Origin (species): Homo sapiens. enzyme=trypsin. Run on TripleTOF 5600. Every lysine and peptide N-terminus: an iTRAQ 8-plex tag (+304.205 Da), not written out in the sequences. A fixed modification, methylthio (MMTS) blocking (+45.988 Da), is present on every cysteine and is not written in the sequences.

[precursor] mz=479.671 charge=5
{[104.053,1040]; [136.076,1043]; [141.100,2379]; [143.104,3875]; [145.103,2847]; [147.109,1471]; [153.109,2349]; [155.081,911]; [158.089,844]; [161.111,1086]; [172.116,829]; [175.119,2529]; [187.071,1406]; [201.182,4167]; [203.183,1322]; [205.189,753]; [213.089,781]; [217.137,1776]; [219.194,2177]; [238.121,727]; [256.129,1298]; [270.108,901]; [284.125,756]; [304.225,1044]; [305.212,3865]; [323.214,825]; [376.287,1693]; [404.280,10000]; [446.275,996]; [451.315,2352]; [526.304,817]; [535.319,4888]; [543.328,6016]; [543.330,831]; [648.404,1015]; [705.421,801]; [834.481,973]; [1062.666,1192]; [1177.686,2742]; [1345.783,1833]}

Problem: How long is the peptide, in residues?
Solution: The peptide is 17 residues long.

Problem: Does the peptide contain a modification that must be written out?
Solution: No reportable modification.

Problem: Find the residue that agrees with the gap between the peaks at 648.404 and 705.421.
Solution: The gap equals 57.017 and corresponds to glycine (G), which has a residue mass of 57.021.

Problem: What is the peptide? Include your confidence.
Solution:
* VMLGETNPADSKPGTIR (confidence 99%)

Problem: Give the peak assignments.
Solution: M immonium 104.053; int(PG) 155.081; y1 175.119; int(GE) 187.071; int(PGT-H2O) 238.121; int(PGT) 256.129; int(PAD) 284.125; tag ion 305.212; a1 376.287; b1 404.280; y4 446.275; y5-NH3 526.304; b2 535.319; y5 543.328; b3 648.404; b4 705.421; b5 834.481; y7 1062.666; y8 1177.686; y10 1345.783

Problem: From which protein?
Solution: Putative nucleoside diphosphate kinase (NME2P1, O60361), residues 74 to 90; the same sequence is also encoded elsewhere (other genes: 2).

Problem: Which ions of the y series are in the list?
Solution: y1, y4, y5, y7, y8 and y10.

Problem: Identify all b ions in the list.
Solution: b1, b2, b3, b4 and b5.